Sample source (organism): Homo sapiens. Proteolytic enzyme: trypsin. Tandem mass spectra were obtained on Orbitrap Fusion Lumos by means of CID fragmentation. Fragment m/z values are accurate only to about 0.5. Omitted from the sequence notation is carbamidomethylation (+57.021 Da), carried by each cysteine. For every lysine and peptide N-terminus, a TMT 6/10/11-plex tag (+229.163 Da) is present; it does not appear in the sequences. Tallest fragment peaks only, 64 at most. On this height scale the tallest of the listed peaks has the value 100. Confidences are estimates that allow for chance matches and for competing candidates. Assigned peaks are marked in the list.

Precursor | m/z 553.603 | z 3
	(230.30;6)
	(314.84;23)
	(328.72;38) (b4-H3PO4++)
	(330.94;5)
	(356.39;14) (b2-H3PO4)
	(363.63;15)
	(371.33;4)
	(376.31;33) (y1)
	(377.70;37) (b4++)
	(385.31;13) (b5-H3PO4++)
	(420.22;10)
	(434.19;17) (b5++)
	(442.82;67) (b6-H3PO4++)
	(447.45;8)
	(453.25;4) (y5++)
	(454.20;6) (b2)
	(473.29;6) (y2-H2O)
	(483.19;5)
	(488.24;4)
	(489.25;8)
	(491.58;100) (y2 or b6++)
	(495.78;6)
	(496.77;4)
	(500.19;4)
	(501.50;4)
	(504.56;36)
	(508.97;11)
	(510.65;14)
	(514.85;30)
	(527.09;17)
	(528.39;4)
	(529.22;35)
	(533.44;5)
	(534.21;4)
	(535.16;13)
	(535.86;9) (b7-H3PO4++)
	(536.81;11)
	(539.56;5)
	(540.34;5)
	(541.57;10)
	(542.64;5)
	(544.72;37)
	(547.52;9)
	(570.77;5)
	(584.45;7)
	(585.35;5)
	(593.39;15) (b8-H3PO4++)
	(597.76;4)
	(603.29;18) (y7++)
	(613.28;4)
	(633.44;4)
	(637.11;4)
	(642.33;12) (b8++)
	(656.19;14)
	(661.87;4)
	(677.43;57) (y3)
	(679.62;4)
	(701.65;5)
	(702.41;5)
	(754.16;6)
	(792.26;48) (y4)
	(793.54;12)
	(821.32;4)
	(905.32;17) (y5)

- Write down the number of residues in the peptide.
  It has 9 residues.

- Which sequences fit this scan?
  GS(ph)YHLDWDK (prob. 99%)

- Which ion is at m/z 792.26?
  Assignment for m/z 792.26: y4, i.e. the last 4 residues (DWDK), charge 1+.